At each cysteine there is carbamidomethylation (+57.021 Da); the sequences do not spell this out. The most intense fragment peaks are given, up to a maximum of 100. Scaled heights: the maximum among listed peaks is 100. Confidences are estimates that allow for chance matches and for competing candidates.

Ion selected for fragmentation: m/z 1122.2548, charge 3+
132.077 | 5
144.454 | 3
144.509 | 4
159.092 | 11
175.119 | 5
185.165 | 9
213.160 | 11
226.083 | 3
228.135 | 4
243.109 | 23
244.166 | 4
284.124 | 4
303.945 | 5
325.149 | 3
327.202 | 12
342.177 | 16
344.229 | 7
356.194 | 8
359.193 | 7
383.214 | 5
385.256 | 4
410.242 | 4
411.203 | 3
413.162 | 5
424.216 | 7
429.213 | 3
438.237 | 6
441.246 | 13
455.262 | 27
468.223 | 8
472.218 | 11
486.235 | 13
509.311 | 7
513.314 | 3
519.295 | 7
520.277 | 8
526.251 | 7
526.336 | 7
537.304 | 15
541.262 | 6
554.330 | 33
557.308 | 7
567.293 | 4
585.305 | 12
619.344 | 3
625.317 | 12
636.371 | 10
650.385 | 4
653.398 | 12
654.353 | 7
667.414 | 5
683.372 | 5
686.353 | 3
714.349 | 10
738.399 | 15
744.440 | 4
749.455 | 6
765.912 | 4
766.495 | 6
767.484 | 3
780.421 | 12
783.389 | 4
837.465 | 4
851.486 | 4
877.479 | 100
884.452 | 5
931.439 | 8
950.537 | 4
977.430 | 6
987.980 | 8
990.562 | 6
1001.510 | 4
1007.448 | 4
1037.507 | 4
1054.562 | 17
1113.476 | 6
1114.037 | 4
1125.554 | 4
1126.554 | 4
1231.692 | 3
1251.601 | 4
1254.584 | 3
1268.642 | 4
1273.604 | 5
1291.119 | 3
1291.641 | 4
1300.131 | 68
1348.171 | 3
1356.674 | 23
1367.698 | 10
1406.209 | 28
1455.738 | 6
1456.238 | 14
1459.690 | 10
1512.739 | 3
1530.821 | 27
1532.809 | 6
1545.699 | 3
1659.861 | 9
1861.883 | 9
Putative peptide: VLNQVVLPGEELVLPDHEDVDGLGGAGEQPLR
ID confidence: 99%
Next best: n/a
Modifications: none; Elemental formula: C147H238N40O50; Precursor mass error: +3.4 ppm; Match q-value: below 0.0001; Source protein: Exosome complex component RRP40 (Exosc3, Q7TQK4); Position in protein: 23-54; Species: Mus musculus; Measured neutral mass: 3363.743 Da; Order not fixed by the main ion series: V1-L2, G9-L12, P15-H17, E18-D19, G22-L23, G24-E28, P30-L31
Explained peaks: 175.119 y1 | 385.256 y3 | 513.314 y4 | 884.452 y9 | 1054.562 y11 | 585.305 y12^2 | 1268.642 y13 | 1512.739 y15 | 1861.883 y18 | 931.439 y18^2 | 987.980 y19^2 | 1037.507 y20^2 | 1251.601 y24^2 | 1300.131 y25^2 | 1356.674 y26^2 | 1406.209 y27^2 | 1455.738 y28^2 | 213.160 b2 | 327.202 b3 | 455.262 b4 | 554.330 b5 | 653.398 b6 | 1291.119 y25-H2O^2 | 1348.171 y26-NH3^2 | 438.237 b4-NH3 | 537.304 b5-NH3 | 636.371 b6-NH3 | 749.455 b7-NH3 | 185.165 a2 | 526.336 a5 | 228.135 GLG internal | 243.109 GGAG internal | 284.124 PGE internal | 342.177 NQV internal | 356.194 LNQ internal | 441.246 NQVV internal | 526.251 PGEEL internal | 625.317 PGEELV internal | 1456.238 y28^2 M+1
Apparently also in the isolation window: EIWGVEPSDLQIPPPNLPKD (2+), giving 359.193 y3 | 429.213 b3 | 486.235 b4 | 683.372 y6 | 714.349 b6 | 780.421 y7 | 877.479 y8 | 990.562 y9 | 1530.821 y14 | 1659.861 y15

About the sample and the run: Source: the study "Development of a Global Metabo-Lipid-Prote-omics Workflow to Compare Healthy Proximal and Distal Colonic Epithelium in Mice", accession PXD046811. Organism: Mus musculus. Enzymatic digestion was performed using trypsin. MS/MS on Q Exactive HF-X, fragmentation by HCD.